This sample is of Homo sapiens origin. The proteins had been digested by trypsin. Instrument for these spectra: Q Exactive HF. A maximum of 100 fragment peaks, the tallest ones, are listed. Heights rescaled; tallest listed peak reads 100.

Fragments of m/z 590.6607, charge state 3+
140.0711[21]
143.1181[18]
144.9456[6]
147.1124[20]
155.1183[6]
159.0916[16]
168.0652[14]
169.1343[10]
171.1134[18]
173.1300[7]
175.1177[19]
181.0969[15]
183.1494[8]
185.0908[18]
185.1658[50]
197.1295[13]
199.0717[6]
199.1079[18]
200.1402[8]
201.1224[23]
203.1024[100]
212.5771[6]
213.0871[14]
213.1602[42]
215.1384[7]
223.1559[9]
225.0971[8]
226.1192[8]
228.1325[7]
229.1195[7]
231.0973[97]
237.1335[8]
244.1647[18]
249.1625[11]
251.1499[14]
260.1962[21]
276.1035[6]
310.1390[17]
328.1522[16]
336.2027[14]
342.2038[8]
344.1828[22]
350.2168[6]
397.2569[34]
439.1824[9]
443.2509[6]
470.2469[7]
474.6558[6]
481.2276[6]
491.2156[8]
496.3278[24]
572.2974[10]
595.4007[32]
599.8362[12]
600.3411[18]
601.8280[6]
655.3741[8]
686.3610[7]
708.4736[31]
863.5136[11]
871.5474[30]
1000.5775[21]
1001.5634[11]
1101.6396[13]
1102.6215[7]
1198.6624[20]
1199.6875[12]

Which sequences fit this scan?
TELVEPTEYLVVHLK
How sure: high
Other contenders: -

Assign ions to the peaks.
- y1, 147.1124
- y2, 260.1962
- y3, 397.2569
- y4, 496.3278
- y5, 595.4007
- y6, 708.4736
- y7, 871.5474
- y8, 1000.5775
- y9, 1101.6396
- y10, 1198.6624
- y10++, 599.8362
- b2, 231.0973
- b3, 344.1828
- b4, 443.2509
- b5, 572.2974
- y11-H2O++, 655.3741
- b2-H2O, 213.0871
- a2, 203.1024
- int. PT-CO, 171.1134
- int. PT-H2O, 181.0969
- int. LV-CO, 185.1658
- int. PT, 199.1079
- int. VE-CO, 201.1224
- int. LV, 213.1602
- int. HL-CO, 223.1559
- int. VE, 229.1195
- int. VH, 237.1335
- int. HL, 251.1499
- int. EPT-H2O, 310.1390
- int. EPT, 328.1522
- int. VVH, 336.2027
- int. ELV, 342.2038
- int. VHL, 350.2168
- int. PTEY, 491.2156
- y10++ isotope, 600.3411